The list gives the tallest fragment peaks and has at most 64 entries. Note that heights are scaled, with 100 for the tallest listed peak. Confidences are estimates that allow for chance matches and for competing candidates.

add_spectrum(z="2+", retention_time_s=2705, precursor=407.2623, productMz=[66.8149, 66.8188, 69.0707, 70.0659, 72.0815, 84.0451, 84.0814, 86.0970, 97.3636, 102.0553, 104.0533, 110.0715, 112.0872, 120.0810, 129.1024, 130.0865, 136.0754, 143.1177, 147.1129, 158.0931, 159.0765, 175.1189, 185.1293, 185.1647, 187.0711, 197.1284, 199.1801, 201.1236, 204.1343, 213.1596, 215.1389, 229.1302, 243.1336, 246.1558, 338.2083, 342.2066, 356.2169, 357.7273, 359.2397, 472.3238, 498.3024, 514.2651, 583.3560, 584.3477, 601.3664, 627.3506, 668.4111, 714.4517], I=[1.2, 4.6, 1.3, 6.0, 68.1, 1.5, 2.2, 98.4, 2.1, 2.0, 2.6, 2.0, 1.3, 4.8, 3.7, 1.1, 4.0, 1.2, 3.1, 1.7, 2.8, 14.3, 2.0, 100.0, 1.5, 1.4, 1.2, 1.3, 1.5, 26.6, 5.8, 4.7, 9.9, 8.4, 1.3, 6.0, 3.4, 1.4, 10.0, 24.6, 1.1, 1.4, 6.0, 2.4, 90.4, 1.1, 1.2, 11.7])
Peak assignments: y1 175.1189; y2 246.1558; y3 359.2397; y4 472.3238; y5 601.3664; y6 714.4517; y6++ 357.7273; b2 213.1596; y1-NH3 158.0931; y2-NH3 229.1302; y5-H2O 583.3560; a2 185.1647; internal IA 185.1293; internal IE-CO 215.1389; internal IE 243.1336; internal IEL-H2O 338.2083; internal IEL 356.2169; imm V 72.0815; imm E-H2O 84.0451; imm L/I 86.0970; imm E 102.0553; imm R-NH3 112.0872
Peptide call: VIELIAR [0.99]
Modifications: none | Chemical formula: C37H68N10O10 | Theoretical neutral mass: 812.5120 Da | Mass error: -2.4 ppm | Cleavages seen: 6 of 6 | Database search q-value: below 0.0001 | Measured neutral mass: 812.510 Da | Residues the ladder does not order: none

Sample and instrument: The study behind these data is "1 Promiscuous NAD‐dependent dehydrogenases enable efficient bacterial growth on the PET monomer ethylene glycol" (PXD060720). The material is from Paracoccus denitrificans SD1. Experimental condition: material: cells. Enzyme: trypsin. The mass spectrometer used was Orbitrap Exploris 480, with HCD as the fragmentation method.